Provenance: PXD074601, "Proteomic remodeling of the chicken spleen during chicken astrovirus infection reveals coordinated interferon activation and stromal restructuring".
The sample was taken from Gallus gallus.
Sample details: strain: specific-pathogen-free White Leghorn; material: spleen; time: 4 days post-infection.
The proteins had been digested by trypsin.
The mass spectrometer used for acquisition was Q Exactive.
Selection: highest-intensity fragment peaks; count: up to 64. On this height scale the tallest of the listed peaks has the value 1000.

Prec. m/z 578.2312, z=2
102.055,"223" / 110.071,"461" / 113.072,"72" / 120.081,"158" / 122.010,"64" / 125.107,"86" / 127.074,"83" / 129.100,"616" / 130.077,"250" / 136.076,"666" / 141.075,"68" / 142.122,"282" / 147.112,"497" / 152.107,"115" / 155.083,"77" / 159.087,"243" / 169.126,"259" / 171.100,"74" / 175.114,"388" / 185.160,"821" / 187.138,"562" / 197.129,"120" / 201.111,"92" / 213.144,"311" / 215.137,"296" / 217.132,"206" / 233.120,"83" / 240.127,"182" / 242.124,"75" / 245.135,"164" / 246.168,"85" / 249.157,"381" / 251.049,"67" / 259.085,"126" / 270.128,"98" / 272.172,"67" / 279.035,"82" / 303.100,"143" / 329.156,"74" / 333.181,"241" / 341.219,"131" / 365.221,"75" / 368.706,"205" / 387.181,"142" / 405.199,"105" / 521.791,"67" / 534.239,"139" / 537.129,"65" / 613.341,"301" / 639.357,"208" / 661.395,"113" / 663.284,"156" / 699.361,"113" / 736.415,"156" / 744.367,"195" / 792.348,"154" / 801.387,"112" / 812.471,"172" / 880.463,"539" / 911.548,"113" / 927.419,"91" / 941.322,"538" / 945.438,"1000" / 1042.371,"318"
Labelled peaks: 941.322 -> y(7), 147.112 -> y(1), 1042.371 -> y(8), 215.137 -> b(2), 102.055 -> Imm-E, 663.284 -> y(5), 387.181 -> y(3)-H2O, 534.239 -> y(4), 197.129 -> b(2)-H2O, 405.199 -> y(3)
Peptide call: LTC[Methylthio]EEEEEK
Match confidence: 99%
Chemical formula: C45H74N10O21S2; Precursor error: +0.6 ppm; Matched intensity: 18%; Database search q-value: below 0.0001; Measured neutral mass: 1154.448 Da